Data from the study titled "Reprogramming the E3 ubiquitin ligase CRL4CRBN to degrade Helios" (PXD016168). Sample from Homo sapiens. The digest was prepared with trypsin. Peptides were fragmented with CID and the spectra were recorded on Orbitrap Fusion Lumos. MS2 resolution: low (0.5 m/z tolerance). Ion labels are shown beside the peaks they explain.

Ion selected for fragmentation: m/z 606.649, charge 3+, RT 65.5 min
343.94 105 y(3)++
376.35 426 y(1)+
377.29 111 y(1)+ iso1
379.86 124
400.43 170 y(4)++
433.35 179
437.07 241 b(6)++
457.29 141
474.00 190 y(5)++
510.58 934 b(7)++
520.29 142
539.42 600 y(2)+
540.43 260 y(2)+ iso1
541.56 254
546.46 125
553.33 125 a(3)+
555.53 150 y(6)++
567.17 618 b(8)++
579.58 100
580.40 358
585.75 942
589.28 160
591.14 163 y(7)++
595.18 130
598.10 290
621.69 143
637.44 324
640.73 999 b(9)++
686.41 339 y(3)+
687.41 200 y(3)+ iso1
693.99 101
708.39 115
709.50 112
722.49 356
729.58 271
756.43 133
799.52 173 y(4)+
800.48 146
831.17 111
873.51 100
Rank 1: (+229.16)-HDVGAYM(+15.99)LM(+15.99)YK(+229.16) [almost certain]
Molecular formula: C76[13C]8H130N16[15N]2O22S2 | Explained intensity: 54% | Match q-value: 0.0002 | Protein's organism: Homo sapiens